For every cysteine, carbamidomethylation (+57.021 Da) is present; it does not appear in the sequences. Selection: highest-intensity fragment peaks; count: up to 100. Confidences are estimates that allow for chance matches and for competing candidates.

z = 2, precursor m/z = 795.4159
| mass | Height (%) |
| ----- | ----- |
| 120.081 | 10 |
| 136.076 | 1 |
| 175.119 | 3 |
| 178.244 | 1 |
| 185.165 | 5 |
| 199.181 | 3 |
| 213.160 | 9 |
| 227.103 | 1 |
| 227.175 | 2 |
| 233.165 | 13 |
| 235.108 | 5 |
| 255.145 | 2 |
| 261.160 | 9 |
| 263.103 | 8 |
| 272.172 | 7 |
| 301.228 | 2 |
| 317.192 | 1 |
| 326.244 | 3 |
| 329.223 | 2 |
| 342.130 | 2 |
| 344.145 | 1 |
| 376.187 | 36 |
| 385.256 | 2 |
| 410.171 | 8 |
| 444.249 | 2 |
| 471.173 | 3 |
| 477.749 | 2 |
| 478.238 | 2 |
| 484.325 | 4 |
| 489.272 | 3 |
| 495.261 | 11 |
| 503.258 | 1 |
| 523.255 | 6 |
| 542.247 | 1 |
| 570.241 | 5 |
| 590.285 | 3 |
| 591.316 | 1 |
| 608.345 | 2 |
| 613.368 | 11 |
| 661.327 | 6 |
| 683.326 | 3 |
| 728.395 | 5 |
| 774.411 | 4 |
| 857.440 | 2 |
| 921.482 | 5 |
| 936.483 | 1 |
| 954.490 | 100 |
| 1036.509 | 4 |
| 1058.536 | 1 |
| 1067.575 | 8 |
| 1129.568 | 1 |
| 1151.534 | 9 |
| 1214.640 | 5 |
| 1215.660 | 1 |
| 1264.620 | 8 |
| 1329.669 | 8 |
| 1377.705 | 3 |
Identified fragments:
- 175.119: y1 +R
- 272.172: y2 +P
- 385.256: y3 +I
- 484.325: y4 +V
- 613.368: y5 +E
- 728.395: y6 +D
- 857.440: y7 +E
- 954.490: y8 +P
- 477.749: y8++
- 1067.575: y9 +I
- 1214.640: y10 +F
- 1329.669: y11 +D
- 261.160: b2 +LF
- 376.187: b3 +D
- 523.255: b4 +F
- 255.145: y2-NH3
- 936.483: y8-H2O
- 233.165: a2
- 495.261: a4
- 227.103: PE internal
- 235.108: FD-CO internal
- 263.103: FD internal
- 342.130: PED internal
- 344.145: DEV internal
- 410.171: FDF internal
- 471.173: PEDE internal
- 570.241: PEDEV internal
- 683.326: PEDEVI internal
- 120.081: immonium F
Suggested sequence: LFDFIPEDEVIPR
Probability: 0.99
PTMs: none | Formula: C75H112N16O22 | Error: +2.2 ppm | Intensity explained: 76% | Bonds covered: 11 of 12 | Measured neutral mass: 1588.817 Da
Probably mixed in: VLIIDDFLASGEAAR (2+, m/z 795.43): b2 213.160, y3 317.192, b3 326.244, y5 503.258, y6 590.285, y7 661.327, y8 774.411, y9 921.482, y10 1036.509, y11 1151.534, y12 1264.620, y13 1377.705

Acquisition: Sample organism: Moorella thermoacetica ATCC 39073. Proteolysis was carried out with trypsin. Acquisition: HCD on Orbitrap Fusion Lumos.